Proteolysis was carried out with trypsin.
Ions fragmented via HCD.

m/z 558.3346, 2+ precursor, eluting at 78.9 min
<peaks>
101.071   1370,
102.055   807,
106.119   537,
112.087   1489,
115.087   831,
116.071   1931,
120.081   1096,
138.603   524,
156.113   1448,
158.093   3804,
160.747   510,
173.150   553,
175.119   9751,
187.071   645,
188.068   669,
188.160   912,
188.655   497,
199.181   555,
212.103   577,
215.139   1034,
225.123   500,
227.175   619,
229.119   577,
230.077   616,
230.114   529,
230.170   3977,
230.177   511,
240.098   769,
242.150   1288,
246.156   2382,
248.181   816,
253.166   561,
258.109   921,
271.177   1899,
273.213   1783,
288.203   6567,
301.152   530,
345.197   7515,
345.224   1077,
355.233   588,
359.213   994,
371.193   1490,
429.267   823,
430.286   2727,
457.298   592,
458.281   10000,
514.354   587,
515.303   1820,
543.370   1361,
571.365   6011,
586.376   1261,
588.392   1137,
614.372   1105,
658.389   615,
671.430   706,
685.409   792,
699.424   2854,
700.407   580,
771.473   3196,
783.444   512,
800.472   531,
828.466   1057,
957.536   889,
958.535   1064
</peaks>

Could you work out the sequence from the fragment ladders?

Precursor neutral mass is 1114.655 Da (m/z 558.3346, charge state 2+).

y ions, from the C-terminus, starting at water plus a proton (19.018):
y1 175.119: +156.101 = R
y2 288.203: +113.084 = L/I
y 658.389: +370.186 = unidentified residues
y 771.473: +113.084 = L/I
Subtracting the last y ion from MH+: 344.19 = D with the terminal +229.16

Take a proton (1.007) as the start and read the b series from the N-terminus:
b1 345.197: +344.190 = D with the terminal +229.16
b2 458.281: +113.084 = L/I
b3 571.365: +113.084 = L/I
b4 699.424: +128.059 = Q
b5 828.466: +129.042 = E
End of the b ladder to MH+ - H2O: 269.19 = perhaps L/I + R (order unknown)

Matched to (tmt)-DILQELR, 1114.655 Da calc. These steps cannot tell L from I.

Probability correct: 95%
Fragment assignments: b2 at 458.281; y1 at 175.119; b1 at 345.197; y2 at 288.203; b3 at 571.365; whole tag at 230.170; y1-NH3 at 158.093; y6 at 771.473; b4 at 699.424; a2 at 430.286; y2-NH3 at 271.177; internal-LQE at 371.193; R-NH3 immonium at 112.087; Q immonium at 101.071; a3 at 543.370; internal-LQ at 242.150; b5 at 828.466; internal-QE at 258.109; E immonium at 102.055; internal-QE-H2O at 240.098; a4 at 671.430; internal-IL at 227.175; y5 at 658.389; internal-ILQ at 355.233; internal-IL-CO at 199.181; a5 at 800.472; internal-QE-CO at 230.114